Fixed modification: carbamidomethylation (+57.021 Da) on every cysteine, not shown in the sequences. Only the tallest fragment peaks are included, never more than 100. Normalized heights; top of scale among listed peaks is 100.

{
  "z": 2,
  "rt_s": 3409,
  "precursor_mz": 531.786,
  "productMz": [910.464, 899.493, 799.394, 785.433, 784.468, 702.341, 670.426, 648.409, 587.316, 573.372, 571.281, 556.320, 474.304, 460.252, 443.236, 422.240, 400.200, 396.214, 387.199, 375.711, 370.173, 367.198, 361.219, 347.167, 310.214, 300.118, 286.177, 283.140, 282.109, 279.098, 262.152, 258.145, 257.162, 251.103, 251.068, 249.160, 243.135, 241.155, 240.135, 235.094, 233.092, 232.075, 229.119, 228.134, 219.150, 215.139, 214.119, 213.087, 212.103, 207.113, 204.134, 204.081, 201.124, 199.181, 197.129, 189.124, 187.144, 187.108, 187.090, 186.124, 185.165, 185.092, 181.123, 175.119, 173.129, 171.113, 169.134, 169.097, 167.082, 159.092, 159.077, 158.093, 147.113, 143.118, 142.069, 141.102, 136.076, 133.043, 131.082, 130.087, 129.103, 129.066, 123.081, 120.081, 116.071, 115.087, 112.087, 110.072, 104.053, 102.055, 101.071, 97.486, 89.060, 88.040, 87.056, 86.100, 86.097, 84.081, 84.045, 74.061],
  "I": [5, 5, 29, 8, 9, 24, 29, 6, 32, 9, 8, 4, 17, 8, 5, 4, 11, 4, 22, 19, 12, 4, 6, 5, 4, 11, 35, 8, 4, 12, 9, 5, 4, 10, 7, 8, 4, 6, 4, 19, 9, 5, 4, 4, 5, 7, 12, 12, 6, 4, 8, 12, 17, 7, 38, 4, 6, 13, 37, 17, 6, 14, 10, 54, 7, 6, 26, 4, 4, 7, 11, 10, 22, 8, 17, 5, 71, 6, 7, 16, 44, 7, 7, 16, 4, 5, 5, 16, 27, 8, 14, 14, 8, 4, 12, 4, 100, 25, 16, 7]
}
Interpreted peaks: y(1)+ +R = 175.119 | y(2)+ +S = 262.152 | y(3)+ +V = 361.219 | y(4)+ +L = 474.304 | y(5)+ +V = 573.372 | y(6)+ +P = 670.426 | y(7)+ +N = 784.468 | y(8)+ +D = 899.493 | b(2)+ +YD = 279.098 | b(6)+ = 702.341 | y(1)-NH3+ = 158.093 | a(2)+ = 251.103 | int. PVL = 310.214 | imm(L/I) = 86.097 | imm(N) = 87.056 | imm(D) = 88.040 | imm(R-NH3) = 112.087 | imm(Y) = 136.076
First choice: YDNPVLVSR
Posterior probability: 0.99
Formula: C47H75N13O15; Monoisotopic mass: 1061.5506 Da; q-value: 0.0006

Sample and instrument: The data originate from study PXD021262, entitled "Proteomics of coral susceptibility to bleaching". For digestion, trypsin was used. Instrument: Q Exactive; fragmentation: HCD.